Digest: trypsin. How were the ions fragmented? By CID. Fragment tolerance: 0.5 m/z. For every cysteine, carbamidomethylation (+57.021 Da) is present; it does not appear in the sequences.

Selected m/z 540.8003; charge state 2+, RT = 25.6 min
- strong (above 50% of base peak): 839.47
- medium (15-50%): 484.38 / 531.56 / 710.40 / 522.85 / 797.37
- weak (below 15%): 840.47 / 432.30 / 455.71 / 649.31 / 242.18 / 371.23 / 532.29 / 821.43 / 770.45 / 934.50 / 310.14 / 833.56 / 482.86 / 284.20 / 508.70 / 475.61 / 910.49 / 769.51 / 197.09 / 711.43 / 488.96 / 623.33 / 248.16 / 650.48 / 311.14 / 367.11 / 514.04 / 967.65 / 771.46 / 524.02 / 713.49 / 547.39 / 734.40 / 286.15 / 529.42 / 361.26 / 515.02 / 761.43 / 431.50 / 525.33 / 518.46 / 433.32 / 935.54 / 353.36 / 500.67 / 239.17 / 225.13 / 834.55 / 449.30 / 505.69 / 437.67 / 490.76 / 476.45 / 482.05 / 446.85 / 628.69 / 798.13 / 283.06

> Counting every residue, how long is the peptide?
The peptide is 9 residues long.

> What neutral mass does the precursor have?
Subtract 1.00728 from the m/z and multiply the result by 2: 1079.586 Da.

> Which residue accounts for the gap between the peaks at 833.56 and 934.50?
The difference is 100.94, which corresponds to threonine (T), residue mass 101.05.

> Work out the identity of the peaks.
248.16: y2
432.30: y4
710.40: y6
839.47: y7
967.65: y8
484.38: y8++
242.18: b2
371.23: b3
649.31: b5
833.56: b7
934.50: b8
821.43: y7-H2O
531.56: p-H2O++
433.32: y4 isotope
650.48: b5 isotope
711.43: y6 isotope
834.55: b7 isotope
840.47: y7 isotope
935.54: b8 isotope

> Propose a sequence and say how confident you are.
  IKEYDALTK | 99%

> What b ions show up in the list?
b2, b3, b5, b7 and b8.

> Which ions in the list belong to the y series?
y2, y4, y6, y7 and y8.